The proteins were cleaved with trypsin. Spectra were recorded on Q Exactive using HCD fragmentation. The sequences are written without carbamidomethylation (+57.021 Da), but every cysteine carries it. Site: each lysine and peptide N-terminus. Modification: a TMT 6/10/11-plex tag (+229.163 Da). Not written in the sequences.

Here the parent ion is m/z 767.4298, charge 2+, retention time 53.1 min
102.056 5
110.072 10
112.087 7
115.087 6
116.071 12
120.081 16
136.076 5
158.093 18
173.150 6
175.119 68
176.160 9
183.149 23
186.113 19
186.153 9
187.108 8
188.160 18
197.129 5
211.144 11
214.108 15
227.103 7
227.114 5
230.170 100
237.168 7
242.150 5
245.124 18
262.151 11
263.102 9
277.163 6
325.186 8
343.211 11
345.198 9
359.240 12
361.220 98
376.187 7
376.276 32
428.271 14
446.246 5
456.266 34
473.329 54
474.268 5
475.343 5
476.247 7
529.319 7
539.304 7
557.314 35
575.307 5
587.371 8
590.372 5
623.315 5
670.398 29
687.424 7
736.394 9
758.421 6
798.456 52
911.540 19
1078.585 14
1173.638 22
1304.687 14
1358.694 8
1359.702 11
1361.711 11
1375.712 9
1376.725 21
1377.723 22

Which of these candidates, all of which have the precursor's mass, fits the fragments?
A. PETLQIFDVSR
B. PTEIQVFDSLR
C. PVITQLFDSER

Answer: A (PETLQIFDVSR). A count of matched b and y ions gives 13 for A, 6 for B and 1 for C.

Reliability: confident
Fragment ions: 230.170: cleaved tag, 361.220: y3, 175.119: y1, 798.456: b5, 557.314: b3, 456.266: b2, 670.398: b4, 1173.638: b8, 911.540: b6, 245.124: y2-NH3, 158.093: y1-NH3, 120.081: immonium F, 428.271: a2, 1078.585: y9, 262.151: y2, 343.211: y3-H2O, 263.102: internal FD, 736.394: y6, 187.108: internal VS, 476.247: y4, 539.304: b3-H2O, 112.087: immonium R-NH3, 529.319: a3, 376.187: internal IFD, 758.421: precursor-H2O++, 623.315: y5, 102.056: immonium E, 242.150: internal LQ